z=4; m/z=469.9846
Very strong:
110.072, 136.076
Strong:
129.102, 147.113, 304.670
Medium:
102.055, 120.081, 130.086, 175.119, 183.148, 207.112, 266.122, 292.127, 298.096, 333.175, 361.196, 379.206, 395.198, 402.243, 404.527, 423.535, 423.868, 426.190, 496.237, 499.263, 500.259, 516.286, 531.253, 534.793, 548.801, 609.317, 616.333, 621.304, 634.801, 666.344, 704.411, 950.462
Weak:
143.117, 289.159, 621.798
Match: HC[+57.0215]KPIYQFHGLYGEK
Confidence: 0.99
PTMs: carbamidomethylation on C2; Elemental formula: C87H125N23O22S; Precursor error: +0.1 ppm; Share of listed intensity explained: 65%; Bonds covered: 9 of 14; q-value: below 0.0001
Ion assignments: immonium E (102.06) | immonium H (110.07) | immonium F (120.08) | y1-H2O (129.10) | y1-NH3 (130.09) | immonium Y (136.08) | y1 (147.11) | int(YQ) (292.13) | b2 (298.10) | y3 (333.18) | b9 3+ (404.53) | b10 3+ (423.54) | b10 3+ isotope (423.87) | b3 (426.19) | y4 (496.24) | int(C[+57.0215]KPI) (499.26) | y9-NH3 2+ (531.25) | y5 (609.32) | y10 2+ (621.30) | b10 2+ (634.80) | y6 (666.34) | y8 (950.46)

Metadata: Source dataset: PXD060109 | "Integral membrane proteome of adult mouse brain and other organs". Taxon: Mus musculus. For digestion, trypsin was used.